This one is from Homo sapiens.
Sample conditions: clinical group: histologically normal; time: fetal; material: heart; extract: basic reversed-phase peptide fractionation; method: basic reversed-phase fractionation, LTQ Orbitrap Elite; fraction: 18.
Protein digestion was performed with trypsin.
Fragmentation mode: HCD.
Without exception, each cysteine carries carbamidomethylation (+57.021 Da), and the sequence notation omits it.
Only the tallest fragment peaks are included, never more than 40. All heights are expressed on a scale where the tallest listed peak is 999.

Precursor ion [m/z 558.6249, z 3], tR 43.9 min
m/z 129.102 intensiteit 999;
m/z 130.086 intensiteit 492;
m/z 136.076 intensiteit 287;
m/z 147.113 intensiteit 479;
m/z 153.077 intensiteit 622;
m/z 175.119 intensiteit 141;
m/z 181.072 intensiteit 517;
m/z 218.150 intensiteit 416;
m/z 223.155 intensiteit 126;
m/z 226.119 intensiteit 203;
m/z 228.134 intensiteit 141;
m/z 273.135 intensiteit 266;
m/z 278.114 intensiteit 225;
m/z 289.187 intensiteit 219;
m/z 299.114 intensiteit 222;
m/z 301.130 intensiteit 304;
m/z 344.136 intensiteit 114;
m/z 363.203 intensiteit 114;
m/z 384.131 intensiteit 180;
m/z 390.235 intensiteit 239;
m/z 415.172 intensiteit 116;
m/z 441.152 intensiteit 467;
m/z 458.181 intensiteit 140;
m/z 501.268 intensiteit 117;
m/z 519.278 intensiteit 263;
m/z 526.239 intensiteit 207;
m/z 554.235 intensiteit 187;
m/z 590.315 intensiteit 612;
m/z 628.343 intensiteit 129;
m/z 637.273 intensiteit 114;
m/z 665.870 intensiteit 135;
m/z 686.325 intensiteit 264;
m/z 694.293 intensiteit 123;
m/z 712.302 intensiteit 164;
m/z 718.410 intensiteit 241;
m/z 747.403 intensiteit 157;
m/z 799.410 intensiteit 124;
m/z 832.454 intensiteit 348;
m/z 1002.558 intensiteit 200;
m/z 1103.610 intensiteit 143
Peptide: (carb)-HYGGLTGLNKAETAAK
Probability correct: 99%
Molecular formula: C72H116N22O24
Monoisotopic mass: 1672.8533 Da
Precursor mass error: -0.2 ppm
Fragment matches:
147.113,y1
218.150,y2
289.187,y3
390.235,y4
519.278,y5
590.315,y6
718.410,y7
832.454,y8
1002.558,y10
1103.610,y11
665.870,y14++
747.403,y15++
181.072,b1
344.136,b2
458.181,b4
129.102,y1-H2O
130.086,y1-NH3
501.268,y5-H2O
153.077,a1
228.134,int. LN
278.114,int. YGG
136.076,imm Y